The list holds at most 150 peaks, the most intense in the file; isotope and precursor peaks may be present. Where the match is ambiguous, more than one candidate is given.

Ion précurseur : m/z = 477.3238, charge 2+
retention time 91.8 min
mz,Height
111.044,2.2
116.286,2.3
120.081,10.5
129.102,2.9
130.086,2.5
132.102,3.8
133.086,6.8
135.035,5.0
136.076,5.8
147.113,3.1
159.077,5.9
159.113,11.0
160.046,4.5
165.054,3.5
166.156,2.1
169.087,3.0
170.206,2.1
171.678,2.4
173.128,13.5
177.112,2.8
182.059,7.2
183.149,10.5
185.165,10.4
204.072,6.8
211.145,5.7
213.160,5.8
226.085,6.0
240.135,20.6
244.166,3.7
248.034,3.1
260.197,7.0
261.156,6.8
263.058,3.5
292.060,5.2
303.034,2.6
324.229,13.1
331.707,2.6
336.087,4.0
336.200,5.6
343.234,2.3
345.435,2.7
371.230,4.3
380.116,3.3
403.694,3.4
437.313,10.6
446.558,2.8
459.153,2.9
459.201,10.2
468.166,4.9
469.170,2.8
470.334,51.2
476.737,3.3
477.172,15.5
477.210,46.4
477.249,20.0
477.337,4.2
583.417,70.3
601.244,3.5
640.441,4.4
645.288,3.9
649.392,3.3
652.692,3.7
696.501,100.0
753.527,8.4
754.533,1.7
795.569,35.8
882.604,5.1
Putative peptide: ASVILPILK (secure)
Formula: C46H84N10O11 | Monoisotopic mass: 952.6321 Da | Cleavages seen: 7 of 8 | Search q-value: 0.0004 | Protein: SEC14 domain and spectrin repeat-containing protein 1 (SESTD1, Q86VW0) | Position in protein: 3-11 | Species: Homo sapiens | Measured neutral mass: 952.633 Da | Residues whose order the peaks leave open: P6-I7
Ions assigned:
y1-H2O	129.102
y1-NH3	130.086
y1	147.113
b2	159.077
int. LP-CO	183.149
int. VI-CO	185.165
int. LP	211.145
int. VI	213.160
b3-H2O	240.135
y2	260.197
int. ILP	324.229
a4	343.234
b4	371.230
int. ILPI	437.313
y4	470.334
y5	583.417
y6	696.501
y7	795.569
y8	882.604

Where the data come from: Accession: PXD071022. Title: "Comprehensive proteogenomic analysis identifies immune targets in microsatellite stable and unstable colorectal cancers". The sample comes from Homo sapiens. The peptides were not produced by a protease digestion step. Instrument of acquisition: Orbitrap Ascend.